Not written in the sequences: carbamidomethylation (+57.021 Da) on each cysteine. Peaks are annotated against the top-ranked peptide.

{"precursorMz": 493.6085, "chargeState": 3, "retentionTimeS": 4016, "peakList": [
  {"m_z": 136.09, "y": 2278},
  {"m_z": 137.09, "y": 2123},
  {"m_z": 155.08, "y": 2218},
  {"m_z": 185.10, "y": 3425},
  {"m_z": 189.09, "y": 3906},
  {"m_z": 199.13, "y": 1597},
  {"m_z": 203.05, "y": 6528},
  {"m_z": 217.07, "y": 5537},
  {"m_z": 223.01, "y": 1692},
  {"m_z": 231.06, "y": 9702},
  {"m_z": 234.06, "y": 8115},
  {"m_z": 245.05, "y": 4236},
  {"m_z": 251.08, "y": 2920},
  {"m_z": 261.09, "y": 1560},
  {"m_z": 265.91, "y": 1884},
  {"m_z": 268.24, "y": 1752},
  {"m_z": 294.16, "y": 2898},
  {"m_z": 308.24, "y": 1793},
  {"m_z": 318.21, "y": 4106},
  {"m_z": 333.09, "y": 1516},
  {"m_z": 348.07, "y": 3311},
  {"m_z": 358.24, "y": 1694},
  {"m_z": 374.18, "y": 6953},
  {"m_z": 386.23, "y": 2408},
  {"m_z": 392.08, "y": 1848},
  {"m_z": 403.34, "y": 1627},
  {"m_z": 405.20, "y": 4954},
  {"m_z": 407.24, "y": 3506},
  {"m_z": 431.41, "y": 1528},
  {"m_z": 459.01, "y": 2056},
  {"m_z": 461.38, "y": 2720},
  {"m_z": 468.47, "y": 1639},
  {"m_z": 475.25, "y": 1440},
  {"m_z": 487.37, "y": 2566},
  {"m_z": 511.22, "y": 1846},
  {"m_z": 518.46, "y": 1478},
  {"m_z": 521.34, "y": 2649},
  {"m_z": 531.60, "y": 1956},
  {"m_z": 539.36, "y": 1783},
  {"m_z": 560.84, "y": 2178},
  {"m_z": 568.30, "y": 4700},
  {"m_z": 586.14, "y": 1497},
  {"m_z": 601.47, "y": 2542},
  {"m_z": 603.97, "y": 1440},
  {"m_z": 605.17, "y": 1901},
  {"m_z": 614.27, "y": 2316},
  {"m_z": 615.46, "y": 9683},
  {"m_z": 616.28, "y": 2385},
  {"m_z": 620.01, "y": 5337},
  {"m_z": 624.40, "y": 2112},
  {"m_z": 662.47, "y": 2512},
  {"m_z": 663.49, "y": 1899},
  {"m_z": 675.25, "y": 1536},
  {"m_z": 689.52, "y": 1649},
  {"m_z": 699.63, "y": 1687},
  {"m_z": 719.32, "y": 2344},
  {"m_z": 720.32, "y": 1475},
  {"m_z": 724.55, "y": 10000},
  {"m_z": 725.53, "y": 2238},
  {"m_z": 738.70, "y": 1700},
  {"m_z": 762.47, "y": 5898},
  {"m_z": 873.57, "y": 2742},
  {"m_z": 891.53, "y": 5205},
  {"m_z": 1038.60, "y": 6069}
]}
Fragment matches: 155.08 [y1+ +K(+8.01)] | 268.24 [y2+ +L] | 405.20 [y3+ +H] | 518.46 [y4+ +L] | 615.46 [y5+ +P] | 308.24 [y5++] | 762.47 [y6+ +F] | 891.53 [y7+ +E] | 1038.60 [y8+ +F] | 568.30 [y9++ +P] | 689.52 [y11++ +EI] | 231.06 [b2+ +TE] | 203.05 [a2+ or y3++] | 616.28 [y5+ isotope]
Leading candidate: TEIPFEFPLHLK(+8.01) 99%
Elemental formula: C66[13C]6H107N13[15N]2O18
Calculated mass: 1477.8061 Da
Matched intensity: 32%
Bonds covered: 11 of 11
Taxon: Homo sapiens

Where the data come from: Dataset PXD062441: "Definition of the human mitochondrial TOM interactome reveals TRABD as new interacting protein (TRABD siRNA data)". The sample analysed here came from Homo sapiens. Sample details: strain: HEK293 Flp-In T-REx; material: whole cell lysate; medium: SILAC DMEM high glucose with 10% dialyzed FBS; time: 72 h after siRNA transfection; silac mix: TRABD siRNA versus non-targeting siRNA. The peptides come from proteins digested with trypsin. For these measurements the instrument was Orbitrap Ascend and fragmentation was done by HCD. Fragments were measured at unit resolution, so match them within 0.5 m/z.